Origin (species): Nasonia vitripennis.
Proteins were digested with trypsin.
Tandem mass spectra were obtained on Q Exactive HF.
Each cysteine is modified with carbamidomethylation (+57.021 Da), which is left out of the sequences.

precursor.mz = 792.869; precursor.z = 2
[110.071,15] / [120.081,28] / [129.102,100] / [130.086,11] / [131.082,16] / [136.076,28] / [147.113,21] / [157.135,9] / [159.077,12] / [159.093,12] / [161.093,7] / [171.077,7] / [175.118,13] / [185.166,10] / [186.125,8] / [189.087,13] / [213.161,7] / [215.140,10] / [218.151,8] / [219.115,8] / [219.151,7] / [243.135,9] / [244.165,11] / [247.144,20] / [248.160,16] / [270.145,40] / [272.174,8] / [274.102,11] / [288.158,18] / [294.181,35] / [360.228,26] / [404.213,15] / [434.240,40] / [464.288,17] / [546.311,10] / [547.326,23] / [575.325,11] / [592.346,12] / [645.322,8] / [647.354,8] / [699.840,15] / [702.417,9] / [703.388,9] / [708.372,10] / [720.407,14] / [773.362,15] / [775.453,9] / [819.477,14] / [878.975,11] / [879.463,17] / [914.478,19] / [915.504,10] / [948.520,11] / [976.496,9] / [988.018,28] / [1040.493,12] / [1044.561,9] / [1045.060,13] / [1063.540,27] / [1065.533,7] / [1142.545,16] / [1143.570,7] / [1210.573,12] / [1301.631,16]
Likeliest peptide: SADTM[Oxidation]DEVQQGLKF - 90%
PTMs: oxidation on M5
Chemical formula: C66H105N17O26S
Calculated mass: 1583.7137 Da
Measured neutral mass: 1583.723 Da
Order not shown by the fragments: S1-A2, G11-L12, K13-F14
Peak identities:
  294.181 y2+
  120.081 imm. F
  1063.540 y9+
  464.288 y4+
  131.082 a2+
  819.477 y7+
  720.407 y6+
  1210.573 y10+
  592.346 y5+
  159.077 b2+
  274.102 b3+
  948.520 y8+
  575.325 y5-NH3+
  703.388 y6-NH3+